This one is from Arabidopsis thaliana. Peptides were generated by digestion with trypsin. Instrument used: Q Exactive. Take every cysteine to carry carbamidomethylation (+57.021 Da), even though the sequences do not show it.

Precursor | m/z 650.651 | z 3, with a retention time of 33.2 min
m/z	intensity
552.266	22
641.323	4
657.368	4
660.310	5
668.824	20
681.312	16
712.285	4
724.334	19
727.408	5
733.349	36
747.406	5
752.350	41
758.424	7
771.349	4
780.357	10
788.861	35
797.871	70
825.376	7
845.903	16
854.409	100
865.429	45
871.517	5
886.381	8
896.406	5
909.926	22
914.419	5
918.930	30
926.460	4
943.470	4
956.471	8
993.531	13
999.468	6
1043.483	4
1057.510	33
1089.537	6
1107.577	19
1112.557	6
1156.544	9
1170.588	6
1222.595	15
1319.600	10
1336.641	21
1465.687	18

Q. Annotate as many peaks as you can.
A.
- 552.266: y4
- 660.310: y11-NH3^2
- 668.824: y11^2
- 681.312: y5
- 724.334: y12-H2O^2
- 733.349: y12^2
- 752.350: y6
- 788.861: y13-H2O^2
- 797.871: y13^2
- 825.376: b7-H2O
- 845.903: y14-NH3^2
- 854.409: y14^2
- 865.429: y7
- 909.926: y15-H2O^2
- 918.930: y15^2
- 993.531: y8
- 1107.577: y9
- 1222.595: y10
- 1319.600: y11-NH3
- 1336.641: y11
- 1465.687: y12

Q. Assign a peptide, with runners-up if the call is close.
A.
1. LEIEENDNKLAEFEEK	0.99

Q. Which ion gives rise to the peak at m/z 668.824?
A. The peak at m/z 668.824 is assigned to y11^2, which represents the last 11 residues (NDNKLAEFEEK), charge 2+.